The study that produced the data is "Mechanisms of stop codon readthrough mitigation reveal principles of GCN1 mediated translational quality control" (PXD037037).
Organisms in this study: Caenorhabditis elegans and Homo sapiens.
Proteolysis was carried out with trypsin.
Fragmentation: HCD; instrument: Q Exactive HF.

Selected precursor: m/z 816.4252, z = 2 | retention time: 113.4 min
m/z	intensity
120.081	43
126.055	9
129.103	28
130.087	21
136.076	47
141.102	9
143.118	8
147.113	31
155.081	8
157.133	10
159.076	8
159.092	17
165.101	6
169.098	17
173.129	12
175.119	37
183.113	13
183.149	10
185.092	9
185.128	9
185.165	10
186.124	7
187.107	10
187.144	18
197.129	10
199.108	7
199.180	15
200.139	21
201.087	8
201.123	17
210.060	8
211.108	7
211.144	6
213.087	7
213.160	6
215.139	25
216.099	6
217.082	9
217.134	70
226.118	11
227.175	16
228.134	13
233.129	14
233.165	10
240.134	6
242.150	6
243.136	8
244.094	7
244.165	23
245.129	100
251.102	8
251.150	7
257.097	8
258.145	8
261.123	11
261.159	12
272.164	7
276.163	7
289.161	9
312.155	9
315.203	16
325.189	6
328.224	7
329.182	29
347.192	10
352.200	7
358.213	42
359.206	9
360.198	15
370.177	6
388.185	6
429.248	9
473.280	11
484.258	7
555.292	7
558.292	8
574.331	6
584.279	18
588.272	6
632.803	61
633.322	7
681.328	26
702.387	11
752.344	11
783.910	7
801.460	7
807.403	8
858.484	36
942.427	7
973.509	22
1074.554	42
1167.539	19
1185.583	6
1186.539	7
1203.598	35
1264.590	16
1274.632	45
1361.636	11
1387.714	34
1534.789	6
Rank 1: PFLAETDGVQTLAGGR
Est. probability: 99%
PTMs: none; Elemental formula: C71H114N20O24; Share of listed intensity explained: 40%; Bond coverage: 14 of 15; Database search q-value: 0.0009; Protein match: Hemicentin (him-4, G5EG33); Position in protein: 2046-2061; Measured neutral mass: 1630.836 Da
Annotated peaks:
| m/z | ion |
|---|---|
| 175.119 | y1+ |
| 289.161 | y3+ |
| 360.198 | y4+ |
| 473.280 | y5+ |
| 574.331 | y6+ |
| 702.387 | y7+ |
| 801.460 | y8+ |
| 858.484 | y9+ |
| 973.509 | y10+ |
| 1074.554 | y11+ |
| 1203.598 | y12+ |
| 1274.632 | y13+ |
| 1387.714 | y14+ |
| 1534.789 | y15+ |
| 245.129 | b2+ |
| 358.213 | b3+ |
| 429.248 | b4+ |
| 558.292 | b5+ |
| 1185.583 | y12-H2O+ |
| 217.134 | a2+ |
| 242.150 | internal LAG |
| 329.182 | internal VQT |
| 120.081 | imm(F) |